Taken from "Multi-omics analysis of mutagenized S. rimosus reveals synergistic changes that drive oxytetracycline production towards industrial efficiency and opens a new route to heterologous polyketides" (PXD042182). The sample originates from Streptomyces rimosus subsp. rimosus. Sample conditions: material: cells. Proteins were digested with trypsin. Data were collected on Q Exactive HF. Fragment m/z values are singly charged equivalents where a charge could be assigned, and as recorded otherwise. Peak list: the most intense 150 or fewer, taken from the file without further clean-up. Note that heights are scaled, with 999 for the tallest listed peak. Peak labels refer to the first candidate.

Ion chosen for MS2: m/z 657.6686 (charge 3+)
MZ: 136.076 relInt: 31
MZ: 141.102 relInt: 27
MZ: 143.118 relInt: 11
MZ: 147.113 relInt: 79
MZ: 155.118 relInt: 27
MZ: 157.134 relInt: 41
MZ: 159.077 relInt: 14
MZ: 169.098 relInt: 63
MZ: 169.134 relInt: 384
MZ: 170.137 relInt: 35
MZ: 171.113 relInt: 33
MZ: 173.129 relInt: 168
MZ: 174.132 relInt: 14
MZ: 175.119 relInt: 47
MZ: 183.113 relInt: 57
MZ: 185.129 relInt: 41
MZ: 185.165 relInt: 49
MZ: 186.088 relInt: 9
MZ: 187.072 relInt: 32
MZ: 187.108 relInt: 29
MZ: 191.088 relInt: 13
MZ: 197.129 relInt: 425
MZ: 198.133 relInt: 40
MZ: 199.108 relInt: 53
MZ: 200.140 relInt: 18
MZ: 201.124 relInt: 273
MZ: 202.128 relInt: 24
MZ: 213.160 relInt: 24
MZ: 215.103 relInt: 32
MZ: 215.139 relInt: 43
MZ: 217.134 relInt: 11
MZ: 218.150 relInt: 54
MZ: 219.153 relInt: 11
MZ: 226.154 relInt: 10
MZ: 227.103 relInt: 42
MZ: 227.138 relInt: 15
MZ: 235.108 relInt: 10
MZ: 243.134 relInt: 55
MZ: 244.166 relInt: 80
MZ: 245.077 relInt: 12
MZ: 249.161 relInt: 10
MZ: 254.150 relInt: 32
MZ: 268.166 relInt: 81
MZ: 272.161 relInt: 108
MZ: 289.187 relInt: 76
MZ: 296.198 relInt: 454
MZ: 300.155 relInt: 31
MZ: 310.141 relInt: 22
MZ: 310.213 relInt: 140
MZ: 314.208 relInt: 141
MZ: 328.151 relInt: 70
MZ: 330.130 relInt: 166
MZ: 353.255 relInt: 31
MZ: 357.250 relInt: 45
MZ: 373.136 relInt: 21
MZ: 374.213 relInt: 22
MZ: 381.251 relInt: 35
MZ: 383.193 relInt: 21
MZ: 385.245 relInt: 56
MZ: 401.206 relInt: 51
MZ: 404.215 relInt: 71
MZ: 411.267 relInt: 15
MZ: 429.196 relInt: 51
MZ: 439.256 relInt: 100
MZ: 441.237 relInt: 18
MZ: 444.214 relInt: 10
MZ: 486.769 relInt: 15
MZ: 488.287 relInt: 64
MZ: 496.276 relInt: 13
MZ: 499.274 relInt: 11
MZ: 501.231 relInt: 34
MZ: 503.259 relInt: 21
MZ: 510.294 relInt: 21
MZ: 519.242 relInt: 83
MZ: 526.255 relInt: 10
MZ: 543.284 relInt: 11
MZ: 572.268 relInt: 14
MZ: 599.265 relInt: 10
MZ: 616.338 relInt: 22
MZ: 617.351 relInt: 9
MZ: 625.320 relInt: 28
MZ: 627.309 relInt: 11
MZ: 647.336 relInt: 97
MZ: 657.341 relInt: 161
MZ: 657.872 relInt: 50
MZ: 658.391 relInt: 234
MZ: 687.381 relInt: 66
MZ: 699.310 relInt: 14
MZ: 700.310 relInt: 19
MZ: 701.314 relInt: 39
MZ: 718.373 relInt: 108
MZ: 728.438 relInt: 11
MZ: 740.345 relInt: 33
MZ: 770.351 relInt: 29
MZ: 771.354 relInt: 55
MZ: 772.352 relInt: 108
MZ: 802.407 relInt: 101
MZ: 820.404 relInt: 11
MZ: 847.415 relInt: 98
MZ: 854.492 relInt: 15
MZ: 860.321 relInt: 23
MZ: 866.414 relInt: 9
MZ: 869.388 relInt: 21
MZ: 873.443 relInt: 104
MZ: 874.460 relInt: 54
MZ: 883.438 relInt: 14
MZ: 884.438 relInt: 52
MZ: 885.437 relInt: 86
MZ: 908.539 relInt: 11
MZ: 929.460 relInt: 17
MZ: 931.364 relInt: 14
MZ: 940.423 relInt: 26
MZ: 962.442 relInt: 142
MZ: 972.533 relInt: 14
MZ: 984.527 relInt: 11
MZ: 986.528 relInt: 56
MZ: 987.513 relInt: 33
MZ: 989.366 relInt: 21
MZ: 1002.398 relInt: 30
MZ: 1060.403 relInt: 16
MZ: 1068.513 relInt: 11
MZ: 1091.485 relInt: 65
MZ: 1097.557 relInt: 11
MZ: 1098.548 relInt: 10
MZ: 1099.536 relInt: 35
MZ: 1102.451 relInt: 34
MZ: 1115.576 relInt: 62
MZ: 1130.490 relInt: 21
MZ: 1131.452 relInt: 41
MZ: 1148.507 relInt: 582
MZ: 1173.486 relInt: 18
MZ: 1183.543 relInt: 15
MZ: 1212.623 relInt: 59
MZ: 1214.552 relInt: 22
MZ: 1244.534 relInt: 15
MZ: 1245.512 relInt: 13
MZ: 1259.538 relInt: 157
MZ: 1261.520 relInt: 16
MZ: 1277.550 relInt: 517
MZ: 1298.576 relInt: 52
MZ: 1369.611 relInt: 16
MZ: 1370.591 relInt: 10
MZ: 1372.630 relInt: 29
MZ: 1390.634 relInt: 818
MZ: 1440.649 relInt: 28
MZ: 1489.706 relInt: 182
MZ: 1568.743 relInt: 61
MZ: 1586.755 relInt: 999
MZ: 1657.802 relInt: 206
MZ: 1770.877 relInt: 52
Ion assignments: internal-AP-CO 141.102; y1 147.113; internal-LA-CO 157.134; internal-EG-CO 159.077; internal-AP 169.098; internal-PV-CO 169.134; internal-PV-CO M+1 170.137; a2 173.129; a2 M+1 174.132; b2-H2O 183.113; internal-LA 185.129; internal-VI-CO 185.165; internal-EG 187.072; internal-PV 197.129; internal-PV M+1 198.133; y2-H2O 200.140; b2 201.124; b2 M+1 202.128; internal-VI 213.160; internal-IE-CO 215.139; y2 218.150; y2 M+1 219.153; internal-IE 243.134; internal-ED 245.077; internal-APV 268.166; y3-NH3 272.161; y3 289.187; b3-H2O 296.198; internal-IEG 300.155; internal-PVI 310.213; b3 314.208; a4 357.250; internal-DDAA 373.136; internal-LAPV 381.251; b4 385.245; y4 404.215; internal-IEGE 429.196; internal-PVIE 439.256; internal-PVIEG 496.276; y5-H2O 501.231; y5 519.242; internal-PVIEGE 625.320; y6 647.336; y7 718.373; y8 847.415; y18++ 929.460; y9 962.442; y10 1091.485; y11-H2O 1130.490; y11 1148.507; y12-H2O 1259.538; y12 1277.550; y13-H2O 1372.630; y13 1390.634; y14 1489.706; y15-H2O 1568.743; y15 1586.755; y16 1657.802; y17 1770.877
Likeliest peptide: LSLAPVIEGEDEAKDDAAK, firm
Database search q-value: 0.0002
From protein: Polyribonucleotide nucleotidyltransferase (pnp, A0ABY3YWZ8)
Order not shown by the fragments: none